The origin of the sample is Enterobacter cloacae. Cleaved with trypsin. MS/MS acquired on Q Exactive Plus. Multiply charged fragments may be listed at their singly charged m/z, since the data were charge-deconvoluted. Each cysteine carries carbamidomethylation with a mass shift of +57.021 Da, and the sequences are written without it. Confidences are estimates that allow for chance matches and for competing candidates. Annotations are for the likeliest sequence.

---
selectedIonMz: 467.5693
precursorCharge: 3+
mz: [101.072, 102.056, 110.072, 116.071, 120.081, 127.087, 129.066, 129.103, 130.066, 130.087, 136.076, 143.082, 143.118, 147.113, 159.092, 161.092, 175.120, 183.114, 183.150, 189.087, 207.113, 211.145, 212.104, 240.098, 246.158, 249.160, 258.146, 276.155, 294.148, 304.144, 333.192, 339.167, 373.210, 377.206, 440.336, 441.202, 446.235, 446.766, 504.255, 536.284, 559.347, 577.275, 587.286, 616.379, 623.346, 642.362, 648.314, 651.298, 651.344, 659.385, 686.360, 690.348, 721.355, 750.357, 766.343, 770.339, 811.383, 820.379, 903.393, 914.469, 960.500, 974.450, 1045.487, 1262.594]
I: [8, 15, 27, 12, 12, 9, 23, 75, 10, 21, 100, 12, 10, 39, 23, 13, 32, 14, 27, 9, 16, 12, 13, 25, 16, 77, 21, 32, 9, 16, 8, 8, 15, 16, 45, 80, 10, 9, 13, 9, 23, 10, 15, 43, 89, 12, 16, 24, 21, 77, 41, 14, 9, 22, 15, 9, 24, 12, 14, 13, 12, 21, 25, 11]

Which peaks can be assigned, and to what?
147.113: y1
333.192: y2
504.255: y4
651.298: y5
750.357: y6
960.500: y8
304.144: b2
441.202: b3
651.344: b5
129.103: y1-H2O
130.087: y1-NH3
686.360: y6-CH4SO
377.206: b3-CH4SO
623.346: a5
446.235: parent-CH4SO+++
110.072: imm H
159.092: imm W

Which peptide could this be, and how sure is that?
M[Oxidation]RHPLVM[Oxidation]GNWK
ID confidence: 99%
Could also be: nothing close

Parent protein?
Triosephosphate isomerase (tpiA, Q9Z6B9), residues 1 to 11.

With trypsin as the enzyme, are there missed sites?
The missed-cleavage count is 1, with no cut after R2.